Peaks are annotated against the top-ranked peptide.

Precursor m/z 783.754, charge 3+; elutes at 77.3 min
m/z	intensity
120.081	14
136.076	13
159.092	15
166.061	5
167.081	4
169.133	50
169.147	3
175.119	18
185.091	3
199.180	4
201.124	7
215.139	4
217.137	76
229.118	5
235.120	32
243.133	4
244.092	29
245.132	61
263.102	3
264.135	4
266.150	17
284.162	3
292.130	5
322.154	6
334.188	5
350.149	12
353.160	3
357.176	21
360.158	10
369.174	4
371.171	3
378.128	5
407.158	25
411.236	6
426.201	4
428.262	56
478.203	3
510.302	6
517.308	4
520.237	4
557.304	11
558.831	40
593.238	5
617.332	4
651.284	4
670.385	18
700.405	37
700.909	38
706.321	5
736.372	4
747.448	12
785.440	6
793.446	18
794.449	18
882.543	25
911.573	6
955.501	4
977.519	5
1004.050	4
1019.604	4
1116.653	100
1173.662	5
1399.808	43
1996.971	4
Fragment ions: 175.119 (y1), 428.262 (y4), 557.304 (y5), 670.385 (y6), 882.543 (y8), 1019.604 (y9), 510.302 (y9^2), 1116.653 (y10), 558.831 (y10^2), 1399.808 (y13), 700.405 (y13^2), 793.446 (y14^2), 245.132 (b2), 411.236 (y4-NH3), 217.137 (a2), 167.081 (internal PS-H2O), 185.091 (internal PS), 201.124 (internal LD-CO), 215.139 (internal IE-CO), 229.118 (internal LD), 235.120 (internal PH), 243.133 (internal IE), 244.092 (internal DQ), 264.135 (internal QY-CO), 266.150 (internal PSV-H2O), 284.162 (internal PSV), 292.130 (internal QY), 322.154 (internal YW-CO), 334.188 (internal VPH), 350.149 (internal YW), 353.160 (internal WPS-H2O), 357.176 (internal LDQ), 360.158 (internal MLD), 371.171 (internal WPS), 407.158 (internal DQY), 478.203 (internal QYW), 520.237 (internal LDQY), 593.238 (internal DQYW), 617.332 (internal PSVPHV), 136.076 (Imm-Y), 159.092 (Imm-W), 700.909 (y13^2 M+1)
What it could be:
#1 IMLDQYWPSVPHVLIEPGVR (confident, 99%)
Chemical formula: C110H169N27O28S
Monoisotopic mass: 2348.2351 Da
Matched intensity: 82%
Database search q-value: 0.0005
From protein: Type III pantothenate kinase (coaX, P9WPA1)
Organism: Mycobacterium tuberculosis
Neutral mass: 2348.240 Da
Residues the ladder does not order: I1-M2, L3-Y6, P8-V10, V13-L14, P17-V19

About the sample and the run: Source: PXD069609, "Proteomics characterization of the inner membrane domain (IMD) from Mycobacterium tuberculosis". Sample: Mycobacterium tuberculosis TBR27. The digest was prepared with trypsin. Spectra were acquired on Q Exactive.